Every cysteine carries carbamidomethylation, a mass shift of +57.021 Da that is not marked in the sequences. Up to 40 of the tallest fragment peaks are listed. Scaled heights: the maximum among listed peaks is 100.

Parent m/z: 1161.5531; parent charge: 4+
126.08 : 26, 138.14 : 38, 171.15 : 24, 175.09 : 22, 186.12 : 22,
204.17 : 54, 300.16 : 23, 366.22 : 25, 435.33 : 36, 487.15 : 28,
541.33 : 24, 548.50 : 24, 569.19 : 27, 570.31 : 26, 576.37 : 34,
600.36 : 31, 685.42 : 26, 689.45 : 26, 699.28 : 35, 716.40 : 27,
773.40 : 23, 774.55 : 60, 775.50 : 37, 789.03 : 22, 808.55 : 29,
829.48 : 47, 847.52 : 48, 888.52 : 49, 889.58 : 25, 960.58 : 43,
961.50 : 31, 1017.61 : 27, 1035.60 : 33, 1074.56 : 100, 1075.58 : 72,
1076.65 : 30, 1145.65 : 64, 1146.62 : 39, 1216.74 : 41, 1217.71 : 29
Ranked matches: no reliable match

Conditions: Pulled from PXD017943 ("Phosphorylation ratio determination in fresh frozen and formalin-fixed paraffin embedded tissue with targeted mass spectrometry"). The material is from Homo sapiens. Conditions of this sample: material: fresh frozen brain tissue; clinical group: normal brain. Data acquired on Orbitrap Fusion Lumos. MS2 resolution: low (0.5 m/z tolerance).